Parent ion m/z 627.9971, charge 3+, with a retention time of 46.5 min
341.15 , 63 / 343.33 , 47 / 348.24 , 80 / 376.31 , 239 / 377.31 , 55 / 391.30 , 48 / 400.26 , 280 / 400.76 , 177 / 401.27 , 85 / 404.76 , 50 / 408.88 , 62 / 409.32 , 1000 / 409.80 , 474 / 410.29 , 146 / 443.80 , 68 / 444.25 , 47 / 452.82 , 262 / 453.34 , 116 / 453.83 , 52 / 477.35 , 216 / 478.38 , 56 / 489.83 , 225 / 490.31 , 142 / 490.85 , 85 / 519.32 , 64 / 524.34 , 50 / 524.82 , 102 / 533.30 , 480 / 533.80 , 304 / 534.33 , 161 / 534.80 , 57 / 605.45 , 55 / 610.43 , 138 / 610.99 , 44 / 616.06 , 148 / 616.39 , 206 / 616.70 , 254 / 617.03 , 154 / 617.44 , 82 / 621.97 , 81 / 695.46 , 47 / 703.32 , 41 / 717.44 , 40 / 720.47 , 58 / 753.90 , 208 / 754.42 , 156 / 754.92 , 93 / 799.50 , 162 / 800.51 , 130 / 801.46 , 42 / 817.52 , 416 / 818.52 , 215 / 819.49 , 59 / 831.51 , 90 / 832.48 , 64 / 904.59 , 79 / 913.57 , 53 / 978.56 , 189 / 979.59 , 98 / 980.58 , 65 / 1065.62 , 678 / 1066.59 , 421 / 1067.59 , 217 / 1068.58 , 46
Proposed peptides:
* [TMT6plex]-QMVENFSPN[Deamidated]QTK[TMT6plex], 90%
* [TMT6plex]-QMVENFSPNQ[Deamidated]TK[TMT6plex], 5%
Localization is not certain.
Modifications: a TMT 6/10/11-plex tag on the N-terminus, deamidation on N9 and a TMT 6/10/11-plex tag on K12
Molecular formula: C76[13C]8H134N18[15N]2O26S
Monoisotopic mass: 1880.9708 Da
Explained intensity: 53%
Bond coverage: 8 of 11
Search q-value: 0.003
Precursor neutral mass: 1880.969 Da
Identified fragments for the first candidate: 409.32 y5++, 1065.62 b7, 533.30 b7++, 1066.59 b7 iso1, 817.52 y5, 452.82 y6++, 376.31 y1, 489.83 b6++, 477.35 y2, 818.52 y5 iso1, 753.90 b11++ or y11-H2O++, 978.56 b6, 799.50 y5-H2O, 979.59 b6 iso1, 831.51 b5, 904.59 y6, 443.80 y6-H2O++, 720.47 y4, 478.38 y2 iso1, 377.31 y1 iso1, 605.45 y3, 524.34 b7-H2O++, 717.44 b4

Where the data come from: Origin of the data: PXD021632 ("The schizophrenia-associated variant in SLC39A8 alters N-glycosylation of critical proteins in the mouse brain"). The study asks whether the schizophrenia-associated A391T variant of the manganese transporter SLC39A8 changes protein N-glycosylation in the brain, using homozygous knock-in mice compared with wild type. Cortex N-glycopeptides from several mice were enriched, TMT-labelled, pooled and fractionated by high-pH reversed phase. These runs are fractions of one multiplexed pool. Sample conditions: organism: Mus musculus; material: cerebral cortex; time: adult; extract: N-glycopeptides (HILIC and multi-lectin enrichment, PNGase F deglycosylated); fraction: 8. The sample was digested using trypsin. Precursors were fragmented using CID; instrument: Orbitrap Fusion Lumos. MS2 resolution: low (0.5 m/z tolerance).